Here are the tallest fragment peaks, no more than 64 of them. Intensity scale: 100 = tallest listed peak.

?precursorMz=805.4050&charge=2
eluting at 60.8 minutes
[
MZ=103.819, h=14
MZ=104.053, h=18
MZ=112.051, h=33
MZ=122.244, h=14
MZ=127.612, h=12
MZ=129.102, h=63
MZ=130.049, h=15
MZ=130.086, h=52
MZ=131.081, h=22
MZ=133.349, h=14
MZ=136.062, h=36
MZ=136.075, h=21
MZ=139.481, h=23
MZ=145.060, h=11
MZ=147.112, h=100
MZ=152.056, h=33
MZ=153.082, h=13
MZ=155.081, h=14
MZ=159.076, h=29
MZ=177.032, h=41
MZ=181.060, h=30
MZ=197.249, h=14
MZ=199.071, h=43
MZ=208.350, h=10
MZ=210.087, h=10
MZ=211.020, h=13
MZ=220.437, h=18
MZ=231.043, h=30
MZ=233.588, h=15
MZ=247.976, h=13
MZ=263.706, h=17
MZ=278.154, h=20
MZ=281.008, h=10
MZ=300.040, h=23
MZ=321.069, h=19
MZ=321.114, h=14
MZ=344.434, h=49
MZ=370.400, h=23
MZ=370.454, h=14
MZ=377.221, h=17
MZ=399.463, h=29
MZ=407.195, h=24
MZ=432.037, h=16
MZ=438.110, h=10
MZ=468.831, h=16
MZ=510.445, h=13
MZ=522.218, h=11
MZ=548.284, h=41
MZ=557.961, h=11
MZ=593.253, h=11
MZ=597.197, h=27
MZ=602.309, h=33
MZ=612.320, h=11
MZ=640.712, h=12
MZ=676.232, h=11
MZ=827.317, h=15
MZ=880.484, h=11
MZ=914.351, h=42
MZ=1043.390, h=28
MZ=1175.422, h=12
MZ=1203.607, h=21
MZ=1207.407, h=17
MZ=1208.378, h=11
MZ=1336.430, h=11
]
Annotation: 147.112 is y1; 129.102 is y1-H2O; 130.086 is y1-NH3; 602.309 is b11^2; 407.195 is y3; 1203.607 is b11; 104.053 is imm(M); 522.218 is y4; 880.484 is b8; 593.253 is y5
Peptide call: RIPIVGDEHADMEK
Confidence: highly likely
Mods: none | Elemental formula: C68H112N20O23S | Matched intensity: 24% | Cleavages seen: 5 of 13 | Protein: Valine--tRNA ligase (valS, Q8XCB3) | Position in protein: 258-271 | Observed mass: 1608.795 Da

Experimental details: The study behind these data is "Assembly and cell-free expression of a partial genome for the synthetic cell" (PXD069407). Sample details: material: cell-free expression reaction (PURE system); time: 16 h at 37 °C; extract: tryptic digest. The digest was prepared with trypsin. Note that the instrument was Q Exactive.